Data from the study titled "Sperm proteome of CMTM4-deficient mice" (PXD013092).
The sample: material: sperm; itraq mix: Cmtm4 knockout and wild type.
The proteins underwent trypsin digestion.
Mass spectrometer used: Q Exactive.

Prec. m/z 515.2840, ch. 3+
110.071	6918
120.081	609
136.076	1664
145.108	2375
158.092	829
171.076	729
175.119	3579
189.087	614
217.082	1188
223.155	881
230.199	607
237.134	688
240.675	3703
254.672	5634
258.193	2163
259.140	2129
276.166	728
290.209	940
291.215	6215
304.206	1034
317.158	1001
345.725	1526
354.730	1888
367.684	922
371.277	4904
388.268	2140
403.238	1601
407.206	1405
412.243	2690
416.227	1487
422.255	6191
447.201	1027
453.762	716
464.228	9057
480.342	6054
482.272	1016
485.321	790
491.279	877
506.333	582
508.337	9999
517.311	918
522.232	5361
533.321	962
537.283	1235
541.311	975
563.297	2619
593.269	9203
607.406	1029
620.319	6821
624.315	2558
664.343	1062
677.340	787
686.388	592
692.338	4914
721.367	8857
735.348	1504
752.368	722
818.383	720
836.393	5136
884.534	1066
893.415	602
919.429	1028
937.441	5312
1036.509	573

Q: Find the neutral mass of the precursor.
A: The m/z less the proton mass (1.00728), all multiplied by 3, is 1542.830 Da.

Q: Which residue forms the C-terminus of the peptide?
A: R, that is, arginine.

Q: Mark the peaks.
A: {"y1+ +R": 175.119, "y2+ +T": 276.166, "y3+ +M": 407.206, "y4+ +G": 464.228, "y5+ +V": 563.297, "y6+ +G": 620.319, "y7+ +T": 721.367, "y8+ +D": 836.393, "y9+ +T": 937.441, "y10+ +V": 1036.509, "b1+ +(+144.10)-L": 258.193, "b2+ +L": 371.277, "b3+ +H": 508.337, "b3++": 254.672, "b4+ +V": 607.406, "b4++": 304.206, "b5++ +T": 354.730, "b6++ +D": 412.243, "b8++ +TG": 491.279, "y1-NH3+": 158.092, "y2-NH3+": 259.140, "y4-NH3+": 447.201, "y8-H2O+": 818.383, "y9-H2O+": 919.429, "b5-H2O++": 345.725, "b6-H2O++": 403.238, "b7-H2O++": 453.762, "b8-H2O++": 482.272, "a1+": 230.199, "a3+": 480.342, "internal TD-CO": 189.087, "internal TD": 217.082, "internal HV": 237.134, "Imm-H": 110.071, "tag ion": 145.108}

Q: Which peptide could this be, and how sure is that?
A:
  (+144.10)-LLHVTDTGVGMTR (99%)

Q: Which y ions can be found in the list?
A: y1, y2, y3, y4, y5, y6, y7, y8, y9 and y10.

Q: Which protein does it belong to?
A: Endoplasmin (Hsp90b1, P08113), residues 144 to 156.

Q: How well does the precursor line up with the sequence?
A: A theoretical m/z of 515.2843 puts the error at -0.5 ppm.

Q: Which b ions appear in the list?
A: b1, b2, b3, b4, b5, b6 and b8.